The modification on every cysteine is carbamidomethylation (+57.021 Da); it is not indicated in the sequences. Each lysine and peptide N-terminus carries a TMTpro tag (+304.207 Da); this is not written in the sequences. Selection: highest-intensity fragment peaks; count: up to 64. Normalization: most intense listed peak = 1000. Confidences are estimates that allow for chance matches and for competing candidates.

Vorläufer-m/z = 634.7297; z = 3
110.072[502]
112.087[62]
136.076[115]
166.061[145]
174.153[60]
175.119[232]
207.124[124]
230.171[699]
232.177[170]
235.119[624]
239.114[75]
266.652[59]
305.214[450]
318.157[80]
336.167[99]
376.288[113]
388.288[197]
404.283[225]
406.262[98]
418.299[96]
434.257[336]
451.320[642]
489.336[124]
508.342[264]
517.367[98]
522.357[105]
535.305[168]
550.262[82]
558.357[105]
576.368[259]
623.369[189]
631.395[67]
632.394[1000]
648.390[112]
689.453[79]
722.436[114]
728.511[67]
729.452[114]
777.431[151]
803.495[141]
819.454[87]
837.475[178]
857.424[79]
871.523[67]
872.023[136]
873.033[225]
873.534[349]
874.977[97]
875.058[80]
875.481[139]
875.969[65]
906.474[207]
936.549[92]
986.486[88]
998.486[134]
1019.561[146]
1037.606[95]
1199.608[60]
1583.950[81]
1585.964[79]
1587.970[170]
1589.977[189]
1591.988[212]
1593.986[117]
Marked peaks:
tag ion: 305.214
a1: 406.262
b1: 434.257
y1: 451.320
b2: 535.305
b3: 648.390
b4: 777.431
b5: 906.474
b6: 1019.561
Top hit: ETIEELKK (0.99)
Modified residues: only the fixed ones | Chemical formula: C67[13C]21H151N13[15N]6O25 | Monoisotopic mass: 1901.1655 Da | Mass error: +0.9 ppm | Matched intensity: 20% | Residues the ladder does not order: none
Likely also present: VIDPHTVDVDGK, charge 3, m/z 635.03; its peaks: y2 508.342, b2 517.367, y3 623.369, b3 632.394, y4 722.436, b4 729.452

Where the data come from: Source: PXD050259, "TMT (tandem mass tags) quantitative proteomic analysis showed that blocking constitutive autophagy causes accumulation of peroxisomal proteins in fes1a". The origin of the sample is Arabidopsis thaliana. The sample: material: seedlings; medium: MS solid medium. Digested with trypsin. Instrument used: Q Exactive HF. Fragmentation used: HCD.